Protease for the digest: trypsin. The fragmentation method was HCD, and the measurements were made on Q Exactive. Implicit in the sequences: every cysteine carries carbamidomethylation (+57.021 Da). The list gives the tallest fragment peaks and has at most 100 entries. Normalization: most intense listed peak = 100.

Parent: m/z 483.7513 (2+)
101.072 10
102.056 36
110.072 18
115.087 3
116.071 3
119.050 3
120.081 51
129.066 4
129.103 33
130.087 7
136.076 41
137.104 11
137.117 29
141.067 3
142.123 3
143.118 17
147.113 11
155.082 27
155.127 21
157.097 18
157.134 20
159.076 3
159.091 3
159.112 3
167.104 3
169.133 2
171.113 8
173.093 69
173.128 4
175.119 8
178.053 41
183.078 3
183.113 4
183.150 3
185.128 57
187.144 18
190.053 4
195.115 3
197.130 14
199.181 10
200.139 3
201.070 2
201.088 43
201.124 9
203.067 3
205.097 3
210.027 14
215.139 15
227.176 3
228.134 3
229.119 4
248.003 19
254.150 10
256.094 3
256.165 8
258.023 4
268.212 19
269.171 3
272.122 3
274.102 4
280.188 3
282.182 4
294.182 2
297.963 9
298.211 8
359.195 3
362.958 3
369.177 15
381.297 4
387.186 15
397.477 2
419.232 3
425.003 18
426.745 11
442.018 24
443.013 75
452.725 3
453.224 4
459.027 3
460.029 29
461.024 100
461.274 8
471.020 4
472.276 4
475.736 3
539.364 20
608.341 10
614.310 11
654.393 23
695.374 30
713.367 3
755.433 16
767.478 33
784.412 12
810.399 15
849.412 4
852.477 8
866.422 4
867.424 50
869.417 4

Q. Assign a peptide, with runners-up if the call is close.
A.
1. VGDSFYIR[Label:13C(6)15N(4)] (high, 99%)

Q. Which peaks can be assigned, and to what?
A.
ion	m/z
y1	185.128
immonium F	120.081
y7	867.424
immonium Y	136.076
a2	129.103
y5	695.374
b2	157.097
y6	810.399
y4	608.341
y3	461.274
y2	298.211
y7-H2O	849.412
b3	272.122

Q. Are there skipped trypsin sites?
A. Missed sites: 0.

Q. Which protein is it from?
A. Tight junction protein ZO-3 (TJP3, O95049, Homo sapiens), residues 474 to 481 (shared; other genes: 1).

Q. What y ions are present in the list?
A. y1, y2, y3, y4, y5, y6 and y7.

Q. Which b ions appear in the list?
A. b2 and b3.